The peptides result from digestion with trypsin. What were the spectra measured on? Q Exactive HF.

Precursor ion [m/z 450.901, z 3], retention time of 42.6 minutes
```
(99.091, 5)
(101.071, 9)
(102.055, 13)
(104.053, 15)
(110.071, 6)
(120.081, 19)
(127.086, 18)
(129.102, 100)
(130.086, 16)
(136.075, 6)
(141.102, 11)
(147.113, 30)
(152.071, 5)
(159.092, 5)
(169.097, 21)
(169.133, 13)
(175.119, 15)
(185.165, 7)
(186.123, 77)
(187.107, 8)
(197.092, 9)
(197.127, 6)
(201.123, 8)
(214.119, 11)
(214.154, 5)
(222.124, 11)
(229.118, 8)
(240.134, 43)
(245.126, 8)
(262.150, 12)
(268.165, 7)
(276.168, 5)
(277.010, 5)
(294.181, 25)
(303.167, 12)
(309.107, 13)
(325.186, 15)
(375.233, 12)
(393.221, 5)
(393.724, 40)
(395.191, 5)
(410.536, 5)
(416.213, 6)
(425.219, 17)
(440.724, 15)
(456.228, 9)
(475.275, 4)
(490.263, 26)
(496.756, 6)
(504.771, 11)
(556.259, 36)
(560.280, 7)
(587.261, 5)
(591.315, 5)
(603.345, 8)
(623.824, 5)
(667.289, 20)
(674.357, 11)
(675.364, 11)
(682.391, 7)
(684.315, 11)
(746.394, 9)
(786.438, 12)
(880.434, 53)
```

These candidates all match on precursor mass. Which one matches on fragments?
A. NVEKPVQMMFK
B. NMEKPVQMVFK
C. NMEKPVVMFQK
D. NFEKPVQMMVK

Answer: A

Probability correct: 0.99
Fragment assignments: y1-H2O at 129.102, a2 at 186.123, y7 at 880.434, y4 at 556.259, y1 at 147.113, y2 at 294.181, y5-NH3 at 667.289, imm(F) at 120.081, y3 at 425.219, y1-NH3 at 130.086, y7++ at 440.724, imm(M) at 104.053, b6-H2O++ at 325.186, PV-CO internal at 169.133, imm(E) at 102.055, y8++ at 504.771, y5 at 684.315, b2 at 214.119, imm(Q) at 101.071, PVQM internal at 456.228, b2-NH3 at 197.092, VE internal at 229.118, VE-CO internal at 201.123, y9-H2O++ at 560.280, PV internal at 197.127, y2-H2O at 276.168
Probable second peptide in the scan: KVM(ox)VAEALDISR (3+, m/z 449.92): y1 at 175.119, y2 at 262.150, y3 at 375.233, y4 at 490.263, y5 at 603.345, b6 at 674.357